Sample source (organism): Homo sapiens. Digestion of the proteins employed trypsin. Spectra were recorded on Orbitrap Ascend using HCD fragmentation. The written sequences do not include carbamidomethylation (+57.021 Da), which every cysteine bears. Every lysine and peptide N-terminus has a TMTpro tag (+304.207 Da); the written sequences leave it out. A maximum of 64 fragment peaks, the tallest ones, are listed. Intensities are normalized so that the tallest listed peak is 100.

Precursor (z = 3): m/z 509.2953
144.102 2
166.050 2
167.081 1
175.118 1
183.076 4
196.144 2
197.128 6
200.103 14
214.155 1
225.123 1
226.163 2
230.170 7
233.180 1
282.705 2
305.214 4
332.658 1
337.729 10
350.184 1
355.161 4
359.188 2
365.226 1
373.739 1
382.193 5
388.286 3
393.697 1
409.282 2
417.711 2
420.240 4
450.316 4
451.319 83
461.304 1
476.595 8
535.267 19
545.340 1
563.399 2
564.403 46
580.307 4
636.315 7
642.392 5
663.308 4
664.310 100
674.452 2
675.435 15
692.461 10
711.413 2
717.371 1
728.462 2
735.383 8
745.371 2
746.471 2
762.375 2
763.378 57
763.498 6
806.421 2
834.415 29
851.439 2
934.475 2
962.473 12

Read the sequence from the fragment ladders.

The precursor is at m/z 509.2953, its charge is 3+, and its neutral mass is 1524.864 Da.

y series from the C-terminal end, starting value H2O + H+ (19.018):
y1 451.319: +432.301 = K(+304.21)
y2 564.403: +113.084 = L/I
y3 692.461: +128.058 = Q
y4 763.498: +71.037 = A
MH+ - last y ion: 762.37 = residues not identified by this step

b fragments, read from the N-terminus, starting with one proton (1.007):
b1 420.240: +419.233 = D with the terminal +304.21
b2 535.267: +115.027 = D
b3 664.310: +129.043 = E
b4 763.378: +99.068 = V
b5 834.415: +71.037 = A
b6 962.473: +128.058 = Q
The whole peptide (MH+ - H2O) lies 545.39 above the last b ion, matching possibly K(+304.21) + L/I

The peptide matched here is DDEVAQLK; its mass is calculated as 1524.864 Da. These steps cannot tell L from I.

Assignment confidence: firm
Peaks accounted for: internal AQ at 200.10, y1²⁺ at 226.16, y2²⁺ at 282.71, whole tag at 305.21, y4-NH3²⁺ at 373.74, b1 at 420.24, y1 at 451.32, b2 at 535.27, y2 at 564.40, a3 at 636.32, b3 at 664.31, y3-H2O at 674.45, y3-NH3 at 675.44, y3 at 692.46, a4 at 735.38, b4-H2O at 745.37, y4-NH3 at 746.47, b4 at 763.38, y4 at 763.50, a5 at 806.42, b5 at 834.42, a6 at 934.48, b6 at 962.47